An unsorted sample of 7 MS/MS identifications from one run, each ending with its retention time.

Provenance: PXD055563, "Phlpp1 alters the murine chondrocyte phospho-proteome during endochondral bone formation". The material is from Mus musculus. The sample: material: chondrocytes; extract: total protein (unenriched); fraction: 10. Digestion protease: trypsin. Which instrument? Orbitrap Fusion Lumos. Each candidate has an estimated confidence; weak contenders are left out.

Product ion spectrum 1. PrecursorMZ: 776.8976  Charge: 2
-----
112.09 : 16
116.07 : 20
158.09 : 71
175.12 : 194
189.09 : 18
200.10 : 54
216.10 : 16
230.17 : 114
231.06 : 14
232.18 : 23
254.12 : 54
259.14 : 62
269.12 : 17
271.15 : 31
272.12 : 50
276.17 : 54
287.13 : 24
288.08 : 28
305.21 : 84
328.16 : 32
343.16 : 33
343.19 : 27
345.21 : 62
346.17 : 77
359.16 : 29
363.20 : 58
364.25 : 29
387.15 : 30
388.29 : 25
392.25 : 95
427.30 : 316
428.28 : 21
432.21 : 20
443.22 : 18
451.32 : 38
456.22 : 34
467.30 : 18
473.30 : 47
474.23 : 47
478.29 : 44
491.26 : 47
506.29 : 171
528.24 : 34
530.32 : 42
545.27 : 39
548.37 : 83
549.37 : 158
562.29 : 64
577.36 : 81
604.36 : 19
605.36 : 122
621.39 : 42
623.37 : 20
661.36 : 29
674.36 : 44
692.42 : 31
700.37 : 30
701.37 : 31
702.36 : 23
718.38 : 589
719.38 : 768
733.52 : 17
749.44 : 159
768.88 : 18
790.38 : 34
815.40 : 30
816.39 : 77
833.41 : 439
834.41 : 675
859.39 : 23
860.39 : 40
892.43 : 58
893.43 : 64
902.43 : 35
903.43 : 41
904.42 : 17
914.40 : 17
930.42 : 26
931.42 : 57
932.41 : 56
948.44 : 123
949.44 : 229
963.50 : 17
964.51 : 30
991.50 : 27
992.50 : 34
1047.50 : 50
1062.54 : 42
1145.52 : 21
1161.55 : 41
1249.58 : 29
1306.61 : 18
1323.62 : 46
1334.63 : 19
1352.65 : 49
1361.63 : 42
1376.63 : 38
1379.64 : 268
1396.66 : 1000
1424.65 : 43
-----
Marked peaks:
175.12  y1 +R
276.17  y2 +T
363.20  y3 +S
491.26  y4 +Q
562.29  y5 +A
661.36  y6 +V
718.38  y7 +G
833.41  y8 +D
948.44  y9 +N(deam)
1047.50  y10 +V
1161.55  y11 +N
392.25  b1 +(tmtpro)-S
506.29  b2 +N
605.36  b3 +V
892.43  b6 +N(deam)DG
991.50  b7 +V
1062.54  b8 +A
158.09  y1-NH3
259.14  y2-NH3
346.17  y3-NH3
474.23  y4-NH3
545.27  y5-NH3
700.37  y7-H2O
815.40  y8-H2O
816.39  y8-NH3
930.42  y9-H2O
364.25  a1
478.29  a2
577.36  a3
963.50  a7
269.12  int AQS-H2O
272.12  int DGV
287.13  int AQS
288.08  int N(deam)DG
343.16  int DGVA
387.15  int VN(deam)DG
112.09  immonium R-NH3
305.21  whole tag
893.43  b6 M+1
Call: (tmtpro)-SNVN(deam)DGVAQSTR, probability 0.99
RT (min): 32.7

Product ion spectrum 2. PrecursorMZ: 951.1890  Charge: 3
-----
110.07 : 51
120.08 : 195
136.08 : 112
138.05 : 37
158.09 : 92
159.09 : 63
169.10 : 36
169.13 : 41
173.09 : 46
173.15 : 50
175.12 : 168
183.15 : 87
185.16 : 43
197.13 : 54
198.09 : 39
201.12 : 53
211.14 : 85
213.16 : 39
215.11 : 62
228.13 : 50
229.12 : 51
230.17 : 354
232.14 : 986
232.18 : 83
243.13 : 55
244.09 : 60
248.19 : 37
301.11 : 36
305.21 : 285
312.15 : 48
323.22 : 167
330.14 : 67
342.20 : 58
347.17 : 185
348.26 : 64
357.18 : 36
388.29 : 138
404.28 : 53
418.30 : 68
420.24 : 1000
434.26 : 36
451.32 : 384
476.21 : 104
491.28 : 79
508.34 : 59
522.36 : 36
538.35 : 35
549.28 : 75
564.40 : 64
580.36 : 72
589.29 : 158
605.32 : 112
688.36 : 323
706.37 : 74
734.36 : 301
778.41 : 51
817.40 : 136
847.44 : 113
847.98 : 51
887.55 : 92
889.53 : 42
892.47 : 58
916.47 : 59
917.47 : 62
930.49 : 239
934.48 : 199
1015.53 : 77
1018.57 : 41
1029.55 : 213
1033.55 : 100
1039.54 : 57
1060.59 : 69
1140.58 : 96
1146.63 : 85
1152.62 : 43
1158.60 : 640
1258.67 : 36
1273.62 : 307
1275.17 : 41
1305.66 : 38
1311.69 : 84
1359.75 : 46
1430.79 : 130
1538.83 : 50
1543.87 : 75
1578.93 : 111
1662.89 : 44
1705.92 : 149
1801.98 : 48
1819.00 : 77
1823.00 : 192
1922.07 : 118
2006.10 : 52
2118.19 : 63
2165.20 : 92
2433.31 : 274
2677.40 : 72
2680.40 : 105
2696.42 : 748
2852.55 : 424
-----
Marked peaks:
175.12  y1 +R
232.14  y2 +G
347.17  y3 +D
476.21  y4 +E
589.29  y5 +L
688.36  y6 +V
817.40  y7 +E
930.49  y8 +L
1029.55  y9 +V
1158.60  y10 +E
1273.62  y11 +D
1705.92  y12 +K(tmtpro)
1819.00  y13 +L
2118.19  y16 +LSV
420.24  b1 +(tmtpro)-N(deam)
491.28  b2 +A
605.32  b3 +N
734.36  b4 +E
847.44  b5 +L
934.48  b6 +S
1033.55  b7 +V
1146.63  b8 +L
1578.93  b9 +K(tmtpro)
1823.00  b11 +DE
1922.07  b12 +V
158.09  y1-NH3
215.11  y2-NH3
330.14  y3-NH3
1140.58  y10-H2O
1801.98  y13-NH3
916.47  b6-H2O
1015.53  b7-H2O
706.37  a4
185.16  int VL-CO
201.12  int LS
213.16  int VL
229.12  int EV
243.13  int EL
244.09  int NE
342.20  int EVL
357.18  int NEL
305.21  whole tag
917.47  b6-H2O M+1
Call: (tmtpro)-N(deam)ANELSVLK(tmtpro)DEVLEVLEDGR, probability 0.99
RT (min): 132.9

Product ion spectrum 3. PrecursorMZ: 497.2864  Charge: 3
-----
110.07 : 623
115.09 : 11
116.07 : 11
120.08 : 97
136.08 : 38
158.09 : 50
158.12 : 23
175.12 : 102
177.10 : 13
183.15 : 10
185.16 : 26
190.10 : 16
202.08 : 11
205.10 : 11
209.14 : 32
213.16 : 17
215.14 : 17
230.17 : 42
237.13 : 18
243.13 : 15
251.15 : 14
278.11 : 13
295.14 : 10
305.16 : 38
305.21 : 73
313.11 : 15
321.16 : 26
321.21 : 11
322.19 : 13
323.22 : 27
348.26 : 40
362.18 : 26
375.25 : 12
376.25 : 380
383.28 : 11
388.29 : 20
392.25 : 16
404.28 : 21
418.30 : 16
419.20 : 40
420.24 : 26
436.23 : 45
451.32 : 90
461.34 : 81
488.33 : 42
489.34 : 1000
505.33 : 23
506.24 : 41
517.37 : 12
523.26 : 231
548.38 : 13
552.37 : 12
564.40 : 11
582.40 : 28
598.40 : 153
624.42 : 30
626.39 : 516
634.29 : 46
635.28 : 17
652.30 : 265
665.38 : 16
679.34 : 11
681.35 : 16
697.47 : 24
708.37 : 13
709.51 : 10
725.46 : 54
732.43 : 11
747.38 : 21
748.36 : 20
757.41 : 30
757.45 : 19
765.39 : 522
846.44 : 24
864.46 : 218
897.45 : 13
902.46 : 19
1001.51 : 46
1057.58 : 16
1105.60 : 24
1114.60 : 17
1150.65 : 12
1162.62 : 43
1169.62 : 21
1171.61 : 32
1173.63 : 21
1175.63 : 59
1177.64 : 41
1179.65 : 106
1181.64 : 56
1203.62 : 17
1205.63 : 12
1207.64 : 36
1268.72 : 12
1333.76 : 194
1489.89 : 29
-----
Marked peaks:
175.12  y1 +R
322.19  y2 +F
436.23  y4 +GG
523.26  y5 +S
652.30  y6 +E
765.39  y7 +L
864.46  y8 +V
1001.51  y9 +H
1114.60  y10 +L
376.25  b1 +(tmtpro)-A
489.34  b2 +L
626.39  b3 +H
725.46  b4 +V
158.09  y1-NH3
305.16  y2-NH3
362.18  y3-NH3
419.20  y4-NH3
506.24  y5-NH3
634.29  y6-H2O
635.28  y6-NH3
747.38  y7-H2O
748.36  y7-NH3
846.44  y8-H2O
1150.65  b9-H2O
348.26  a1
461.34  a2
598.40  a3
697.47  a4
177.10  int GF-CO
185.16  int VL-CO
202.08  int SGG
205.10  int GF
209.14  int HV-CO
213.16  int VL
215.14  int LE-CO
237.13  int HV
243.13  int LE
251.15  int LH
110.07  immonium H
120.08  immonium F
305.21  whole tag
Call: (tmtpro)-ALHVLESGGFR, probability 0.99
RT (min): 75.9

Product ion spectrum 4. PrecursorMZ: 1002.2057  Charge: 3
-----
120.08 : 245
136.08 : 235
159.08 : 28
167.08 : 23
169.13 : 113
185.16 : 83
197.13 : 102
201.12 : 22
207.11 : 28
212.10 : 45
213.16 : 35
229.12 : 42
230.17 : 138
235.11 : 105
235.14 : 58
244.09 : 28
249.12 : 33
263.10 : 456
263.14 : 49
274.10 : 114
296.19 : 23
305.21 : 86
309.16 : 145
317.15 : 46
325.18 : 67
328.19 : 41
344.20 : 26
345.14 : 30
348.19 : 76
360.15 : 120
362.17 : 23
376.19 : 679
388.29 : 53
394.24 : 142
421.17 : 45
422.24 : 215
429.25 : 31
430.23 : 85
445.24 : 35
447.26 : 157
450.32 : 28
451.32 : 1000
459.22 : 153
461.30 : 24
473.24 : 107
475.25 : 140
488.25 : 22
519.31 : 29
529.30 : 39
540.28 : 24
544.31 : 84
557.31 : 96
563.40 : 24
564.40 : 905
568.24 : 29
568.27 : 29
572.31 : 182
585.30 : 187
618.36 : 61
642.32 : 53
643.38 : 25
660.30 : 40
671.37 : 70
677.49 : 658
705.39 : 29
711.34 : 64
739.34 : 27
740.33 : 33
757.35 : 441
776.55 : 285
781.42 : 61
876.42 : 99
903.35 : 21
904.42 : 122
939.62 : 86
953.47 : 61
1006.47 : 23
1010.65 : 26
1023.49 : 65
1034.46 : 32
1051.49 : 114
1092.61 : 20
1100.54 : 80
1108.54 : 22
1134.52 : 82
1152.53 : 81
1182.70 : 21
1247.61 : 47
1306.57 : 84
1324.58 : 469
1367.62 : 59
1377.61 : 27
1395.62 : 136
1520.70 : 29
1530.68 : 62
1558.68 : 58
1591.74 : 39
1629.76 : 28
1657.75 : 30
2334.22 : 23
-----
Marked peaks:
451.32  y1 +K(tmtpro)
564.40  y2 +L
677.49  y3 +I
776.55  y4 +V
939.62  y5 +Y
1010.65  y6 +A
1182.70  y8 +GD
2334.22  y18
263.10  b2 +FD
376.19  b3 +L
475.25  b4 +V
572.31  b5 +P
671.37  b6 +V
1092.61  b10
235.11  a2
348.19  a3
447.26  a4
544.31  a5
643.38  a6
159.08  int TG
169.13  int VP-CO
185.16  int LV-CO
197.13  int VP
201.12  int DL-CO
212.10  int PN
213.16  int LV
229.12  int DL
235.14  int YV-CO
244.09  int GDA
249.12  int FT
263.14  int YV
274.10  int TGD
296.19  int VPV
309.16  int PPN
325.18  int PNL
328.19  int DLV
345.14  int TGDA
421.17  int FTGD
422.24  int PPNL
488.25  int PNLY
585.30  int PPNLY
618.36  int PVPPNL
642.32  int PPNLYG
660.30  int PNLYGD
120.08  immonium F
136.08  immonium Y
305.21  whole tag
Call: FDLVPVPPNLYGDFFTGDAYVILK(tmtpro), probability 0.99
RT (min): 132.2

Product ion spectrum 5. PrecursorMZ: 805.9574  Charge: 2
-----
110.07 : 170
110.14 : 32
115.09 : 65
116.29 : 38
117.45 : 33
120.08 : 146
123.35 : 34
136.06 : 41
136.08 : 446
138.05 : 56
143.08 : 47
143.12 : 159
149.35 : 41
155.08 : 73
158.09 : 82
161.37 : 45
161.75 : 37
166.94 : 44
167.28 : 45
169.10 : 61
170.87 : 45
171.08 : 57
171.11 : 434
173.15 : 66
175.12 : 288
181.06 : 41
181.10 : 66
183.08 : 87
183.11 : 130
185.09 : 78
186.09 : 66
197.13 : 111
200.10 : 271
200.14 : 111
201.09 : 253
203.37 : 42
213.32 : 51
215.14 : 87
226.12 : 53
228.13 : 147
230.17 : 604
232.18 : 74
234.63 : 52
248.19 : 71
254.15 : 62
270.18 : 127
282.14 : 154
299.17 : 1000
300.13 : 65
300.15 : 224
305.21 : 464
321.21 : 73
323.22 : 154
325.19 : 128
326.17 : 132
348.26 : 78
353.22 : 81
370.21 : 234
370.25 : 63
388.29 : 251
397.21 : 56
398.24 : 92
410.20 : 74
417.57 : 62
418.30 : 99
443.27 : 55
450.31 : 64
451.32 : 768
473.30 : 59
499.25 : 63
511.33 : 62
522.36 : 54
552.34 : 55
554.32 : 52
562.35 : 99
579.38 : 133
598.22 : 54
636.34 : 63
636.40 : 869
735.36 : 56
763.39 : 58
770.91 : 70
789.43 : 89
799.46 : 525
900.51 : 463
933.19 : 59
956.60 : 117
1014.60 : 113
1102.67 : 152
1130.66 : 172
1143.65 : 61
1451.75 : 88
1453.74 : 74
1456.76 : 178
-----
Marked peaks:
451.32  y1 +K(tmtpro)
579.38  y2 +Q
636.40  y3 +G
799.46  y4 +Y
900.51  y5 +T
171.11  b2 +VA
299.17  b3 +Q
398.24  b4 +V
562.35  y2-NH3
282.14  b3-NH3
143.12  a2
370.25  a4
300.15  int VAE
370.21  int AQVA
136.08  immonium Y
305.21  whole tag
Call: VAQVAEITYGQK(tmtpro), probability 0.99
RT (min): 62.3

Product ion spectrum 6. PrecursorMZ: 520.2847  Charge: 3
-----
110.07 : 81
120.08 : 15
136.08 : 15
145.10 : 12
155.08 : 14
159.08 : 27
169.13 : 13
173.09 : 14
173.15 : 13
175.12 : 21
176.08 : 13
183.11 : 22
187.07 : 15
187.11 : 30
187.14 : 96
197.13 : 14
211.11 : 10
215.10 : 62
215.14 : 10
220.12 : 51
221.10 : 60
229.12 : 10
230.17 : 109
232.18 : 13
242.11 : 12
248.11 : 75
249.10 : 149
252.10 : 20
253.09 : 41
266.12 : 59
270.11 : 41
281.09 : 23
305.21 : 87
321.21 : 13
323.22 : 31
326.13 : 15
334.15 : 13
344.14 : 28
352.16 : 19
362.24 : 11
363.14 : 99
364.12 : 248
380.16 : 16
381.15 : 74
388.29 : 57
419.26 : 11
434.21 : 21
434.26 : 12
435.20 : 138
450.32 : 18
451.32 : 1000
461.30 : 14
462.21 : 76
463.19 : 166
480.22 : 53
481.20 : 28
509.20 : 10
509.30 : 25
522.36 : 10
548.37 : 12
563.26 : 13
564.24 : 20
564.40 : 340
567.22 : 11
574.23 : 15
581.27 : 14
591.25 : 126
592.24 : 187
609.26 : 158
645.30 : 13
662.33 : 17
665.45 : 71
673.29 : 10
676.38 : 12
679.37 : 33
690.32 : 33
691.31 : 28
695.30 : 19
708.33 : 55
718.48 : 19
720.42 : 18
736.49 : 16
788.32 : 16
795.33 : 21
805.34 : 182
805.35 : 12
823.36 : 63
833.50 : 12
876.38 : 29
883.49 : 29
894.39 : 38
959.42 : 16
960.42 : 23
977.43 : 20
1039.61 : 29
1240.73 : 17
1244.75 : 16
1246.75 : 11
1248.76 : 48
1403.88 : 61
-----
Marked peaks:
451.32  y1 +K(tmtpro)
564.40  y2 +L
665.45  y3 +T
736.49  y4 +A
266.12  b2 +QH
381.15  b3 +D
480.22  b4 +V
609.26  b5 +E
708.33  b6 +V
823.36  b7 +D
894.39  b8 +A
718.48  y4-H2O
833.50  y5-H2O
248.11  b2-H2O
249.10  b2-NH3
363.14  b3-H2O
364.12  b3-NH3
462.21  b4-H2O
463.19  b4-NH3
591.25  b5-H2O
592.24  b5-NH3
690.32  b6-H2O
691.31  b6-NH3
805.35  b7-H2O
876.38  b8-H2O
977.43  b9-H2O
581.27  a5
145.10  int AT-CO
155.08  int AT-H2O
159.08  int DA-CO
173.09  int AT
187.07  int DA
187.11  int DV-CO
187.14  int TL-CO
197.13  int TL-H2O
211.11  int VE-H2O
215.10  int DV
215.14  int TL
229.12  int VE
253.09  int HD
326.13  int DVE-H2O
344.14  int DVE
352.16  int HDV
481.20  int HDVE
110.07  immonium H
305.21  whole tag
Call: QHDVEVDATLK(tmtpro), probability 0.99
RT (min): 51.2

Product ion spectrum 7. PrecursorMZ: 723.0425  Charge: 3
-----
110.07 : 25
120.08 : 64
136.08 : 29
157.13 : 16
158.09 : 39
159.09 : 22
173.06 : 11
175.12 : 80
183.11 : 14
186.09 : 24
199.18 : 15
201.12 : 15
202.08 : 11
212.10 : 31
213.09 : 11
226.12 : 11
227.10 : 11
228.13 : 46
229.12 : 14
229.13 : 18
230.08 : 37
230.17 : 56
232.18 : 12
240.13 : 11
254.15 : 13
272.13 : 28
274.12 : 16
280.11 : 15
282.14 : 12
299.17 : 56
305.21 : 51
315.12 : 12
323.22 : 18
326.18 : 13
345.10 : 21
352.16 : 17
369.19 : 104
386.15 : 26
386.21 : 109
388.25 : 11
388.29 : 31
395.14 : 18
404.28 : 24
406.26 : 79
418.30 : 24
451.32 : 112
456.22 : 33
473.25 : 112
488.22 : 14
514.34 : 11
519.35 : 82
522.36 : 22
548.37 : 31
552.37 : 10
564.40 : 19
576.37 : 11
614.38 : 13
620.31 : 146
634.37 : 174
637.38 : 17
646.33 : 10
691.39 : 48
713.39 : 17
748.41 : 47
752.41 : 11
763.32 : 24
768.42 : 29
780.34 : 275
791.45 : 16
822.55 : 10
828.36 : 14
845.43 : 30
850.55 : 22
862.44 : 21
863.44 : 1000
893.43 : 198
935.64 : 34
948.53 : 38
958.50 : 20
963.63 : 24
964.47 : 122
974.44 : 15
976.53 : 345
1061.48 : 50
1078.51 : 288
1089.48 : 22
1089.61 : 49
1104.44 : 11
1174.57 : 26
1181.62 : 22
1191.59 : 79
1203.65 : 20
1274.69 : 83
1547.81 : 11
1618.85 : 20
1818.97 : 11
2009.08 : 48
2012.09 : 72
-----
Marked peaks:
175.12  y1 +R
386.21  y3 +PN
473.25  y4 +S
620.31  y5 +F
780.34  y6 +C(cam)
893.43  y7 +L
964.47  y8 +A
1078.51  y9 +N
1191.59  y10 +I
406.26  b1 +(tmtpro)-T
519.35  b2 +L
634.37  b3 +D
691.39  b4 +G
748.41  b5 +G
863.44  b6 +D
976.53  b7 +I
1089.61  b8 +I
1203.65  b9 +N
1274.69  b10 +A
1547.81  b12 +LC(cam)
158.09  y1-NH3
272.13  y2-NH3
369.19  y3-NH3
456.22  y4-NH3
763.32  y6-NH3
1061.48  y9-NH3
1174.57  y10-NH3
845.43  b6-H2O
948.53  a7
173.06  int DG
186.09  int NA
201.12  int LD-CO
212.10  int PN
228.13  int IN
229.12  int LD
230.08  int DGG
274.12  int LC(cam)
299.17  int INA
345.10  int DGGD
395.14  int C(cam)FS
120.08  immonium F
305.21  whole tag
Call: (tmtpro)-TLDGGDIINALC(cam)FSPNR, probability 0.99
RT (min): 109.3